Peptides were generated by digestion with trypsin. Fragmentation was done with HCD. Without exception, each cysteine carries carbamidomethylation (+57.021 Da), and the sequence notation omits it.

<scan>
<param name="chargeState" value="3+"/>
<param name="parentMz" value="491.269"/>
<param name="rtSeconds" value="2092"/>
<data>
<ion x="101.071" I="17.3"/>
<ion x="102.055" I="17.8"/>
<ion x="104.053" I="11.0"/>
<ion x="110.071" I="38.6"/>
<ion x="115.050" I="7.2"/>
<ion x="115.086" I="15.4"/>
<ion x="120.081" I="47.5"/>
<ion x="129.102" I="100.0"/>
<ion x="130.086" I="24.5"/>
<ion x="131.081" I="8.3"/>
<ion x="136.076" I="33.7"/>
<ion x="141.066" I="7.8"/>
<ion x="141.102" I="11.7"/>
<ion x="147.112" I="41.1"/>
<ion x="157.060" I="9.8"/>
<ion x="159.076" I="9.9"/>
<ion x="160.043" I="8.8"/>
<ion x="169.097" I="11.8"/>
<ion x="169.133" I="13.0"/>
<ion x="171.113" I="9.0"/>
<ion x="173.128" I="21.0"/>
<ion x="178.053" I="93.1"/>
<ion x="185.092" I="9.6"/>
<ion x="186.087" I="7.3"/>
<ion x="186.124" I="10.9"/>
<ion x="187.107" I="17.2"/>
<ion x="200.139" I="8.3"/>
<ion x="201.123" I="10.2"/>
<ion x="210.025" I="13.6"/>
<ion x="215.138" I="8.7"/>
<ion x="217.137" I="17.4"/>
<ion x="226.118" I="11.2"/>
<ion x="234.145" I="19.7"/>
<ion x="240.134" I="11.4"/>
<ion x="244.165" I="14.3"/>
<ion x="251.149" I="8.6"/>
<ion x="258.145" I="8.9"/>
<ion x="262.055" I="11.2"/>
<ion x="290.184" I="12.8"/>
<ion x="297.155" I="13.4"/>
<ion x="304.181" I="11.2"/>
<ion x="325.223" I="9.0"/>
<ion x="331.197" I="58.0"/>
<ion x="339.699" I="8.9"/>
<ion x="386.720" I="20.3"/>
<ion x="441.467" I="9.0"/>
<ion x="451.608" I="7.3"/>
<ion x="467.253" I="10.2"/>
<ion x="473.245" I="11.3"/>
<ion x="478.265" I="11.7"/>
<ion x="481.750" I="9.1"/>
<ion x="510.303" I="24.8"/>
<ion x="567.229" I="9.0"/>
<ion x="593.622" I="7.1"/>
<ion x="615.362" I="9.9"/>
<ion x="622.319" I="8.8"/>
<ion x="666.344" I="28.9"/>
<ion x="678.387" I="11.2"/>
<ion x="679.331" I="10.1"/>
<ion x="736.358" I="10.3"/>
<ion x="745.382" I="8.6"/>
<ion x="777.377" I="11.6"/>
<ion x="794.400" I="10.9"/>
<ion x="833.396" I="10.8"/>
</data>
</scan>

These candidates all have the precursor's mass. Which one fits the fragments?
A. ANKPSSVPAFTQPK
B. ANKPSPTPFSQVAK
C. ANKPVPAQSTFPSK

C, which is ANKPVPAQSTFPSK.

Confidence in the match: firm
Annotated peaks:
101.071 → imm. Q
120.081 → imm. F
129.102 → y1-H2O
130.086 → y1-NH3
147.112 → y1
186.087 → b2
234.145 → y2
297.155 → b3-NH3
304.181 → b6++
325.223 → internal-KPV
331.197 → y3
339.699 → b7++
478.265 → y4
481.750 → y9++
510.303 → b5
666.344 → y6
678.387 → b7
777.377 → y7-NH3
794.400 → y7